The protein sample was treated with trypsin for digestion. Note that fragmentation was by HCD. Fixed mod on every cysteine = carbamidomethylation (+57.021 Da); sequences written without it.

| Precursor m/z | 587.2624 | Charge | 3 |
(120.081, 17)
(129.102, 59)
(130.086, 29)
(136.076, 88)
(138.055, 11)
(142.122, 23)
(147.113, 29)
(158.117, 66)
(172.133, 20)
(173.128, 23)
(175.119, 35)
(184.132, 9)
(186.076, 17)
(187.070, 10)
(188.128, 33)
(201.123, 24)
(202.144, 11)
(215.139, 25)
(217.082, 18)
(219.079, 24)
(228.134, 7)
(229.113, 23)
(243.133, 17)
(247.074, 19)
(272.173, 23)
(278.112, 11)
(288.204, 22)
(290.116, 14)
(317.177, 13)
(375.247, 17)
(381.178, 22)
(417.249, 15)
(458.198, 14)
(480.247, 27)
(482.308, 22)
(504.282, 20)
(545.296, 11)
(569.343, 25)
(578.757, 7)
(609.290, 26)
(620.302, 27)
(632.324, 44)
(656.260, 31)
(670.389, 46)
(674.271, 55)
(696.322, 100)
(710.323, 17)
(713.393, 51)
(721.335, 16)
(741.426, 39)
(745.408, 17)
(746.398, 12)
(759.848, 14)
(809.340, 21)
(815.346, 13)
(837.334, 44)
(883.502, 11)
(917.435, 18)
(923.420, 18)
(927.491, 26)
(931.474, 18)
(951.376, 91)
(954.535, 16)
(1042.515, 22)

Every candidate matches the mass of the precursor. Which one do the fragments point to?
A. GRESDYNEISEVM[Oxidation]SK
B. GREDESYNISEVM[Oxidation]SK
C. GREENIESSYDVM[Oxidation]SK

Best fit: B

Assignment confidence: high, 99%
Labelled peaks: 129.102 y(1)-H2O, 130.086 y(1)-NH3, 136.076 immonium Y, 147.113 y(1), 381.178 y(3), 458.198 b(4), 480.247 y(4), 578.757 y(10)-NH3^2, 609.290 y(5), 632.324 y(6)-CH4SO, 656.260 b(6)-H2O, 674.271 b(6), 696.322 y(6), 745.408 y(7)-CH4SO, 809.340 a(7), 837.334 b(7), 951.376 b(8)